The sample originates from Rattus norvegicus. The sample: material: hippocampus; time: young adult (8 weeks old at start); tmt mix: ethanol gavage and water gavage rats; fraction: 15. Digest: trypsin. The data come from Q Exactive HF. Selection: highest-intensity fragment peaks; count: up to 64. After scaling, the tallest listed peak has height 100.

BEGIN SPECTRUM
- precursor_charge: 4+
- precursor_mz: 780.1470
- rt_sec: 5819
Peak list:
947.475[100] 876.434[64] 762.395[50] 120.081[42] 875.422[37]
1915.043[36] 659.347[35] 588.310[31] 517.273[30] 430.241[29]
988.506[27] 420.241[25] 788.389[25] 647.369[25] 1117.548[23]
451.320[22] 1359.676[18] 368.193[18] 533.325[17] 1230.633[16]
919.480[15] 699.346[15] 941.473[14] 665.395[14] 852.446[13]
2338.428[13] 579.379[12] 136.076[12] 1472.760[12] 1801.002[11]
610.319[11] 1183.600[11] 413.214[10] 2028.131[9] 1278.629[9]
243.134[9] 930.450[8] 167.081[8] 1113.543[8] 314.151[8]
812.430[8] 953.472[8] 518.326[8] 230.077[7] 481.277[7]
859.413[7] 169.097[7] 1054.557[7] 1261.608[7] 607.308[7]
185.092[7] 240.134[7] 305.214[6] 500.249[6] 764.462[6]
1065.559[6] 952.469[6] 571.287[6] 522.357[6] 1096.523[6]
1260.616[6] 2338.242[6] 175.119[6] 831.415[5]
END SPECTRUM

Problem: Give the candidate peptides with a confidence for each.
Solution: [TMTpro]-DLNDNAPSFPAAQIELEISEAASPGTR (prob. 99%)

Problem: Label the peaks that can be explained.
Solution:
947.48 b6
876.43 b5
762.40 b4
120.08 imm(F)
875.42 y9
659.35 y7
588.31 y6
517.27 y5
430.24 y4
988.51 y10
420.24 b1
788.39 y8
647.37 b3
1117.55 y11
1359.68 y13
368.19 int PAAQ
533.33 b2
1230.63 y12
919.48 a6
1472.76 y14
610.32 int PAAQIE
413.21 y4-NH3
1278.63 b9
243.13 int IE
930.45 b6-NH3
167.08 int PS-H2O
1113.54 b8-H2O
230.08 int ND
481.28 int PAAQI
859.41 b5-NH3
169.10 int AP
1261.61 b9-NH3
607.31 y12-NH3²⁺
185.09 int PS
240.13 int PAA
305.21 tag ion
500.25 y5-NH3
571.29 y6-NH3
1260.62 b9-H2O
175.12 y1

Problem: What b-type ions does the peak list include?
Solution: b1, b2, b3, b4, b5, b6 and b9.

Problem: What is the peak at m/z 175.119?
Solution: You are looking at y1 at m/z 175.119, which corresponds to the last residue (R), charge 1+.

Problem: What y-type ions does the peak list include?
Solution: y1, y4, y5, y6, y7, y8, y9, y10, y11, y12, y13 and y14.

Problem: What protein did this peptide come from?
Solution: Protocadherin-19 (Pcdh19, A0A0G2K8I5), residues 121 to 147.